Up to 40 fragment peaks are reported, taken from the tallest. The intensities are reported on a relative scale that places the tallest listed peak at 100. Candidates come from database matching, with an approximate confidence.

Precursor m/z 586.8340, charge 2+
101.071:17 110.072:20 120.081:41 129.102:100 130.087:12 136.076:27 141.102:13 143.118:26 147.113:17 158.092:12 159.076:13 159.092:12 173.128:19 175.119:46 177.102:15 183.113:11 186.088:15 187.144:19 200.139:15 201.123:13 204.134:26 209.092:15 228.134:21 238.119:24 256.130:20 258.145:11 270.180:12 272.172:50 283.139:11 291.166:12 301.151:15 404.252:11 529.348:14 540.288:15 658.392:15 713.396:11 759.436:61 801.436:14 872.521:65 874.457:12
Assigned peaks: 175.119: y1, 529.348: y4, 658.392: y5, 759.436: y6, 872.521: y7, 301.151: b2, 258.145: b4++, 158.092: y1-NH3, 283.139: b2-H2O, 101.071: immonium Q
Best hit: D[Carbamidomethyl]KLTELQLR
Probability: 30%
Competing matches: [Carbamidomethyl]-DKLTELQLR (confidence 30%); DK[Carbamidomethyl]LTELQLR (confidence 10%); other (confidence 30%)
Same sequence; the site is what is uncertain.
Observed mass: 1171.653 Da

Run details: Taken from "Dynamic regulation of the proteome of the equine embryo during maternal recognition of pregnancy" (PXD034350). The material is from Equus caballus. Sample details: material: embryo (conceptus). Protein cleavage by trypsin. The spectra come from Q Exactive HF, and fragmentation was by HCD.